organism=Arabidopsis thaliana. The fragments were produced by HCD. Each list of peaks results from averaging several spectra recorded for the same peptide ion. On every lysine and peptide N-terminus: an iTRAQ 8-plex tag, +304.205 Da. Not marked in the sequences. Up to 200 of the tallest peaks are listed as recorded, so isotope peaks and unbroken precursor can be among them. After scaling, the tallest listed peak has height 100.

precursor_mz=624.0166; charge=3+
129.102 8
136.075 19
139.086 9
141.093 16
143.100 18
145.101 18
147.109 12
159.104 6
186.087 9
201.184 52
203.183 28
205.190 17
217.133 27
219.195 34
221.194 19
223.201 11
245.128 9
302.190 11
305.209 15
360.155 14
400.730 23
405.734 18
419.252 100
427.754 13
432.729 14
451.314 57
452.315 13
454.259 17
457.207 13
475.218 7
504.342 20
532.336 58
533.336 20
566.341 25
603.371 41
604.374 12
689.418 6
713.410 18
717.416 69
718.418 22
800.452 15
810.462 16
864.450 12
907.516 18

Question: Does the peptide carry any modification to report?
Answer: Yes, it carries oxidation on M5.

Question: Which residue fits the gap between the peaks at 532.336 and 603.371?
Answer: Measured gap 71.035 versus residue mass 71.037: a match to alanine (A).

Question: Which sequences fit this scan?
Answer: NIANM(+15.99)VPPFDK, probability 0.99

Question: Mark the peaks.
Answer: 186.09 AN internal, 217.13 PF-CO internal, 245.13 PF internal, 305.21 whole tag, 360.16 PFD internal, 405.73 y4++, 419.25 b1, 451.31 y1, 452.32 y1 isotope, 454.26 y5++, 457.21 PPFD internal, 504.34 a2, 532.34 b2, 533.34 b2 isotope, 566.34 y2, 603.37 b3, 604.37 b3 isotope, 689.42 a4, 713.41 y3, 717.42 b4, 718.42 b4 isotope, 800.45 b5-CH4SO, 810.46 y4, 864.45 b5, 907.52 y5

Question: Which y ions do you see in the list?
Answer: y1, y2, y3, y4 and y5.

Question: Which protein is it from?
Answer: Beta carbonic anhydrase 1, chloroplastic (BCA1, P27140), residues 190 to 200; the same sequence is also encoded elsewhere (other genes: 1).

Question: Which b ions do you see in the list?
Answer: b1, b2, b3, b4 and b5.